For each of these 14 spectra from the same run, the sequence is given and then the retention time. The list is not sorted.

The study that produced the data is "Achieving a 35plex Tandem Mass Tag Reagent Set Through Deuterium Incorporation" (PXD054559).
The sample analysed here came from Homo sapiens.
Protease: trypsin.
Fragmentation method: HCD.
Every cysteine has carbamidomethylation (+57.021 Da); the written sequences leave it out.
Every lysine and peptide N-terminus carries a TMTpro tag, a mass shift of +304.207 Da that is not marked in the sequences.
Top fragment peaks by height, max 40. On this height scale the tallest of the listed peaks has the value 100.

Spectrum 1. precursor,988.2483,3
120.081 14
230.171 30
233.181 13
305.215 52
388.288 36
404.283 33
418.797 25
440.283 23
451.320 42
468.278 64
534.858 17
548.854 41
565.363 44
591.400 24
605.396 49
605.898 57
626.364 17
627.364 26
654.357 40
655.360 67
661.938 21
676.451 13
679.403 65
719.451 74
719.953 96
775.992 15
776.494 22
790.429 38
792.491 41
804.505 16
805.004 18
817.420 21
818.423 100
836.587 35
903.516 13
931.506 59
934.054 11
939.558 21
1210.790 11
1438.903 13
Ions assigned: 451.320 y1 +K; 565.363 y2 +N; 679.403 y3 +N; 792.491 y4 +L; 939.558 y5 +F; 404.283 b1 +V; 836.587 b2 +K; 418.797 b2++; 548.854 b4++ +PY; 605.396 b5++ +I; 661.938 b6++ +I; 719.451 b7++ +D; 775.992 b8++ +L; 804.505 b9++ +G; 120.081 immonium F; 305.215 intact tag; 605.898 b5++ iso1; 719.953 b7++ iso1; 776.494 b8++ iso1; 805.004 b9++ iso1
Ranked matches:
  VKPYIIDLGSGNGTFLNNK - high, 99%
RT (min): 83.9

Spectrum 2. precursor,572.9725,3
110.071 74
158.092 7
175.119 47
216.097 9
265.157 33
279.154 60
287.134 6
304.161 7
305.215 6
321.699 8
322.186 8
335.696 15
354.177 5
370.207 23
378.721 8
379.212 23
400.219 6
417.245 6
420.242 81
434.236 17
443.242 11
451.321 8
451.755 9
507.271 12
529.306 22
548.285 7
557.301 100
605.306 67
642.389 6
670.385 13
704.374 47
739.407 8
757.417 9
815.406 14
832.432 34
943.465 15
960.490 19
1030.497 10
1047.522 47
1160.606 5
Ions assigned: 175.119 y1 +R; 304.161 y2 +E; 417.245 y3 +L; 548.285 y4 +M; 605.306 y5 +G; 704.374 y6 +V; 832.432 y7 +Q; 960.490 y8 +Q; 1047.522 y9 +S; 1160.606 y10 +L; 420.242 b1 +D; 557.301 b2 +H; 279.154 b2++; 670.385 b3 +L; 335.696 b3++; 757.417 b4 +S; 379.212 b4++; 443.242 b5++ +Q; 507.271 b6++ +Q; 158.092 y1-NH3; 287.134 y2-NH3; 400.219 y3-NH3; 815.406 y7-NH3; 943.465 y8-NH3; 1030.497 y9-NH3; 739.407 b4-H2O; 370.207 b4-H2O++; 434.236 b5-H2O++; 529.306 a2; 642.389 a3; 216.097 SQ internal; 110.071 immonium H; 305.215 intact tag
Ranked matches:
  DHLSQQVGMLER - high, 99%
RT (min): 32.2

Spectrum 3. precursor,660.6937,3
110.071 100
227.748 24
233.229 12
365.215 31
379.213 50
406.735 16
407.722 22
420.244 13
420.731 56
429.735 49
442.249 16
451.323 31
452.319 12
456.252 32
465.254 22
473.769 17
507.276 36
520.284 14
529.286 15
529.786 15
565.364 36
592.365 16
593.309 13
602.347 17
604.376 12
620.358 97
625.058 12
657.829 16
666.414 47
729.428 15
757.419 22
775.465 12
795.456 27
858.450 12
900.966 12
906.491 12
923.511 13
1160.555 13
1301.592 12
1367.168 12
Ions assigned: 451.323 y1 +K; 565.364 y2 +N; 666.414 y3 +T; 795.456 y4 +E; 923.511 y5 +Q; 420.244 b1 +D; 507.276 b2 +S; 620.358 b3 +L; 757.419 b4 +H; 379.213 b4++; 858.450 b5 +T; 429.735 b5++; 465.254 b6++ +A; 529.286 b7++ +Q; 593.309 b8++ +Q; 657.829 b9++ +E; 906.491 y5-NH3; 602.347 b3-H2O; 420.731 b5-H2O++; 456.252 b6-H2O++; 520.284 b7-H2O++; 592.365 a3; 729.428 a4; 110.071 immonium H; 529.786 b7++ iso1
Ranked matches:
  DSLHTAQQETNK - high, 99%
RT (min): 14.9

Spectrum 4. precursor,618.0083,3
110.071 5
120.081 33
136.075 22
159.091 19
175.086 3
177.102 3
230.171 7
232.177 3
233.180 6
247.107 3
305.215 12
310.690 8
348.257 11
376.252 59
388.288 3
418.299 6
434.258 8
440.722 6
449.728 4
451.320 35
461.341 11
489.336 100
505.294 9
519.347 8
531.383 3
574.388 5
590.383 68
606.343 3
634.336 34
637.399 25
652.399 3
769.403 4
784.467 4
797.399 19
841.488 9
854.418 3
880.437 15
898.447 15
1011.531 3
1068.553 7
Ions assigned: 451.320 y1 +K; 637.399 y2 +W; 784.467 y3 +F; 841.488 y4 +G; 434.258 b1 +E; 505.294 b2 +A; 634.336 b3 +E; 797.399 b4 +Y; 898.447 b5 +T; 1011.531 b6 +L; 1068.553 b7 +G; 310.690 y2-NH3++; 880.437 b5-H2O; 606.343 a3; 769.403 a4; 120.081 immonium F; 136.075 immonium Y; 159.091 immonium W; 305.215 intact tag
Ranked matches:
  EAEYTLGFWK - high, 99%
RT (min): 78.4

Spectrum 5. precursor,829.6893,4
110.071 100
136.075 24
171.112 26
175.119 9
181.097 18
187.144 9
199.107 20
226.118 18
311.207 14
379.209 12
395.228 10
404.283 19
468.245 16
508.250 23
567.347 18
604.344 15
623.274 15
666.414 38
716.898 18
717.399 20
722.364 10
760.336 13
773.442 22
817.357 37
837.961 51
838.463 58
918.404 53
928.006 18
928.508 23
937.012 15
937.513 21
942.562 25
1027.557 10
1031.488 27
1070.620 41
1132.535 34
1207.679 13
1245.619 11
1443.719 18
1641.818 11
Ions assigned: 175.119 y1 +R; 379.209 y3 +FG; 508.250 y4 +E; 623.274 y5 +D; 760.336 y6 +H; 817.357 y7 +G; 918.404 y8 +T; 1031.488 y9 +L; 1132.535 y10 +T; 1245.619 y11 +L; 1443.719 y13 +PT; 722.364 y13++; 1641.818 y15 +PT; 404.283 b1 +V; 567.347 b2 +Y; 666.414 b3 +V; 942.562 b5 +YL; 1070.620 b6 +Q; 1207.679 b7 +H; 604.344 b7++; 716.898 b10++ +PAG; 773.442 b11++ +I; 837.961 b12++ +E; 937.012 b14++ +PT; 928.006 b14-H2O++; 1027.557 b16-NH3++; 171.112 GI internal; 181.097 PT-H2O internal; 199.107 PT internal; 226.118 PAG internal; 468.245 PAGIE internal; 110.071 immonium H; 136.075 immonium Y; 717.399 b10++ iso1; 838.463 b12++ iso1; 928.508 b14-H2O++ iso1; 937.513 b14++ iso1
Ranked matches:
  VYVYLQHPAGIEPTPTLTLTGHDEFGR - high, 99%
RT (min): 82.3

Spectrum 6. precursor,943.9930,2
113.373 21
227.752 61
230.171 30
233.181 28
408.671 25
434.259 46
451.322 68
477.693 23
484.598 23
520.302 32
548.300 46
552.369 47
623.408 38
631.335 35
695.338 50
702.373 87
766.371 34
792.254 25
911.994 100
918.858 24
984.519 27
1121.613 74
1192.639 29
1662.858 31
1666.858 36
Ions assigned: 451.322 y1 +K; 552.369 y2 +T; 623.408 y3 +A; 1121.613 y8; 1192.639 y9 +A; 434.259 b1 +E; 548.300 b2 +N; 695.338 b3 +M(+15.99); 766.371 b4 +A; 631.335 b3-CH4SO; 702.373 b4-CH4SO; 520.302 a2; 911.994 precursor-CH4SO++
Ranked matches:
  ENM(+15.99)APANSEATK - high, 99%
RT (min): 13.4

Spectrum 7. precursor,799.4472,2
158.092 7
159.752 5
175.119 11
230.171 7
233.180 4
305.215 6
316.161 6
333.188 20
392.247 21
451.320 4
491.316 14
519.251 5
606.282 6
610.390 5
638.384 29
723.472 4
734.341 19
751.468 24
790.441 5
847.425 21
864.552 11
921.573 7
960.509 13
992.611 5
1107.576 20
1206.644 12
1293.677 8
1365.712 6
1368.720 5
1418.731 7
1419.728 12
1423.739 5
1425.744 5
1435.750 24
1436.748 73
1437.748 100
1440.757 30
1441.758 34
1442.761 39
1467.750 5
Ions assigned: 175.119 y1 +R; 333.188 y3 +TG; 519.251 y5 +GE; 606.282 y6 +S; 734.341 y8 +GA; 847.425 y9 +L; 960.509 y10 +I; 1107.576 y11 +F; 1206.644 y12 +V; 392.247 b1 +S; 491.316 b2 +V; 638.384 b3 +F; 751.468 b4 +I; 864.552 b5 +L; 921.573 b6 +G; 992.611 b7 +A; 158.092 y1-NH3; 316.161 y3-NH3; 610.390 a3; 723.472 a4; 790.441 precursor-H2O++; 305.215 intact tag
Ranked matches:
  SVFILGASGETGR - high, 99%
RT (min): 57.2

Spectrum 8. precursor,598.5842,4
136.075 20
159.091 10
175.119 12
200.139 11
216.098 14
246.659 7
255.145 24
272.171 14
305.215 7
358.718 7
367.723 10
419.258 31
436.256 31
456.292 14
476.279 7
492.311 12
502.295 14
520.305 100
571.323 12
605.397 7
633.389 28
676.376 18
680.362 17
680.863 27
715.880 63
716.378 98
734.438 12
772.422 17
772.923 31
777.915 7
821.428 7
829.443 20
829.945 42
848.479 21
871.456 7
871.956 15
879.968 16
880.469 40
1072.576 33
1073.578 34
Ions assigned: 175.119 y1 +R; 272.171 y2 +P; 456.292 y4 +AL; 676.376 y6 +GY; 1072.576 y10; 680.362 y12++ +MR; 715.880 y13++ +A; 772.422 y14++ +I; 829.443 y15++ +N; 879.968 y16++ +T; 419.258 b1 +N; 520.305 b2 +T; 633.389 b3 +L; 734.438 b4 +T; 848.479 b5 +N; 255.145 y2-NH3; 871.456 y16-NH3++; 502.295 b2-H2O; 492.311 a2; 605.397 a3; 216.098 TN internal; 136.075 immonium Y; 305.215 intact tag; 680.863 y12++ iso1; 716.378 y13++ iso1; 772.923 y14++ iso1; 871.956 y16-NH3++ iso1; 1073.578 y10 iso1
Ranked matches:
  NTLTNIAMRPGLEGYALPR - high, 99%
RT (min): 68.4

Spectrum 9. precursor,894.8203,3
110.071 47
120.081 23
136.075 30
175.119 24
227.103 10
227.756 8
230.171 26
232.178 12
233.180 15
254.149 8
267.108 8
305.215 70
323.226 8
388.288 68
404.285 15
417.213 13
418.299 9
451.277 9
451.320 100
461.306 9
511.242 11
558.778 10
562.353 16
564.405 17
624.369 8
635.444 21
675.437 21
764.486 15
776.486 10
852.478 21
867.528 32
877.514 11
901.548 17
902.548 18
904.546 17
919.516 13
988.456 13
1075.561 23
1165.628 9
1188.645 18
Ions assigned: 451.320 y1 +K; 564.405 y2 +L; 635.444 y3 +A; 764.486 y4 +E; 901.548 y5 +H; 451.277 y5++; 404.285 b1 +V; 562.353 b3 +SA; 675.437 b4 +L; 776.486 b5 +T; 904.546 b6 +Q; 110.071 immonium H; 305.215 intact tag; 902.548 y5 iso1
Ranked matches:
  VSALTQMESACVSIHEALK - high, 99%
RT (min): 82.0

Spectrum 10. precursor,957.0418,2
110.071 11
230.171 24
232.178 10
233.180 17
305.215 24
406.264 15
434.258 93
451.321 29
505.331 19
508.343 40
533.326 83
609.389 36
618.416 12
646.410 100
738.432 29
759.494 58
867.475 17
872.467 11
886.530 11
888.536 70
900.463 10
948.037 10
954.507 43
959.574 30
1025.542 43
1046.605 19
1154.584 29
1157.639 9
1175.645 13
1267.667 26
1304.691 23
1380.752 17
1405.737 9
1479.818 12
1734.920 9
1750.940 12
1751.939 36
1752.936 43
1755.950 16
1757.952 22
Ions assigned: 451.321 y1 +K; 508.343 y2 +G; 609.389 y3 +T; 738.432 y4 +E; 867.475 y5 +E; 954.507 y6 +S; 1025.542 y7 +A; 1154.584 y8 +E; 1267.667 y9 +L; 1380.752 y10 +L; 1479.818 y11 +V; 434.258 b1 +E; 533.326 b2 +V; 646.410 b3 +L; 759.494 b4 +L; 888.536 b5 +E; 959.574 b6 +A; 1046.605 b7 +S; 1175.645 b8 +E; 1304.691 b9 +E; 1405.737 b10 +T; 1157.639 b8-H2O; 406.264 a1; 505.331 a2; 618.416 a3; 948.037 precursor-H2O++; 305.215 intact tag
Ranked matches:
  EVLLEASEETGK - high, 99%
RT (min): 55.5

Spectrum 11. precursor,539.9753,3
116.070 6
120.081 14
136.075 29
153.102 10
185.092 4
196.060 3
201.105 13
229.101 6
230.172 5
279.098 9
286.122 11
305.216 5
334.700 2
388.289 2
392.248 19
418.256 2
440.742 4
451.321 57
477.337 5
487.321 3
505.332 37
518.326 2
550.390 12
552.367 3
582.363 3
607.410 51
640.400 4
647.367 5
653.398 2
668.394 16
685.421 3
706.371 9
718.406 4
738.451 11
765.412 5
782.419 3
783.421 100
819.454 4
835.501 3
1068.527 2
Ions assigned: 451.321 y1 +K; 550.390 y2 +V; 607.410 y3 +G; 738.451 y4 +M; 835.501 y5 +P; 418.256 y5++; 392.248 b1 +S; 505.332 b2 +I; 668.394 b3 +Y; 783.421 b4 +D; 1068.527 b7 +PMG; 487.321 b2-H2O; 765.412 b4-H2O; 477.337 a2; 640.400 a3; 201.105 PM-CO internal; 229.101 PM internal; 279.098 YD internal; 286.122 PMG internal; 136.075 immonium Y; 305.216 intact tag
Ranked matches:
  SIYDPMGVK - high, 99%
RT (min): 55.6

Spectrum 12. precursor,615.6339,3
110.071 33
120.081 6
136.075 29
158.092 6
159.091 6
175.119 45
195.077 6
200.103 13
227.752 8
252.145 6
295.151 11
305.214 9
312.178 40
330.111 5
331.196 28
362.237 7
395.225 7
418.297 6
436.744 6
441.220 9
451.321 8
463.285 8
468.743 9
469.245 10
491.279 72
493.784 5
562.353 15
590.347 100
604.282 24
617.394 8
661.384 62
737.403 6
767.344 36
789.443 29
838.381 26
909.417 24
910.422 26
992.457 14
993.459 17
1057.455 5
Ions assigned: 175.119 y1 +R; 312.178 y2 +H; 441.220 y3 +E; 604.282 y4 +Y; 767.344 y5 +Y; 838.381 y6 +A; 909.417 y7 +A; 362.237 b1 +G; 491.279 b2 +E; 590.347 b3 +V; 661.384 b4 +A; 789.443 b5 +Q; 158.092 y1-NH3; 295.151 y2-NH3; 992.457 y8-CH4SO; 463.285 a2; 562.353 a3; 200.103 AQ internal; 110.071 immonium H; 136.075 immonium Y; 305.214 intact tag; 910.422 y7 iso1; 993.459 y8-CH4SO iso1
Ranked matches:
  GEVAQM(+15.99)AAYYEHR - high, 99%
RT (min): 41.6

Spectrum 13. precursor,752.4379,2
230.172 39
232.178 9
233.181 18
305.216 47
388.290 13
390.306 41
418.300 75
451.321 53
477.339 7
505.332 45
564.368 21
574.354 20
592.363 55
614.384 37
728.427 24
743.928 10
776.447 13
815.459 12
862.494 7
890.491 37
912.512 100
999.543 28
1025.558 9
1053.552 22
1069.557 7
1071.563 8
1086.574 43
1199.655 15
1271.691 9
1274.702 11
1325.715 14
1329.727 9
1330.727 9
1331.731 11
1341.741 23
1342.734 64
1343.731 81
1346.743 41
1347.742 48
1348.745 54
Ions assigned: 451.321 y1 +K; 614.384 y2 +Y; 728.427 y3 +N; 815.459 y4 +S; 912.512 y5 +P; 999.543 y6 +S; 1086.574 y7 +S; 418.300 b1 +L; 505.332 b2 +S; 592.363 b3 +S; 776.447 b5 +PS; 890.491 b6 +N; 1053.552 b7 +Y; 1069.557 y7-NH3; 574.354 b3-H2O; 390.306 a1; 477.339 a2; 564.368 a3; 862.494 a6; 1025.558 a7; 743.928 precursor-NH3++; 305.216 intact tag
Ranked matches:
  LSSPSNYK - high, 99%
RT (min): 31.0

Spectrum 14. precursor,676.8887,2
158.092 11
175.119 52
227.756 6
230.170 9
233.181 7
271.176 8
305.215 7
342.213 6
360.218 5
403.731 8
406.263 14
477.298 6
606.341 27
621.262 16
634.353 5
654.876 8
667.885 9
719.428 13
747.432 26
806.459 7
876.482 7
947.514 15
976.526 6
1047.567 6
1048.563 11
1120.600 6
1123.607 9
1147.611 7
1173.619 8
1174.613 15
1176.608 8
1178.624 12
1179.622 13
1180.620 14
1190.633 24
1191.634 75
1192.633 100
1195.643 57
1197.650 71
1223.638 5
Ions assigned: 175.119 y1 +R; 634.353 y6; 747.432 y7 +I; 876.482 y8 +E; 947.514 y9 +A; 406.263 b1 +T; 477.298 b2 +A; 606.341 b3 +E; 719.428 b4 +I; 806.459 b5 +S; 158.092 y1-NH3; 271.176 y2-NH3; 342.213 y3-NH3; 976.526 b7-H2O; 1047.567 b8-H2O; 667.885 precursor-H2O++; 305.215 intact tag
Ranked matches:
  TAEISSTALR - high, 99%
RT (min): 26.8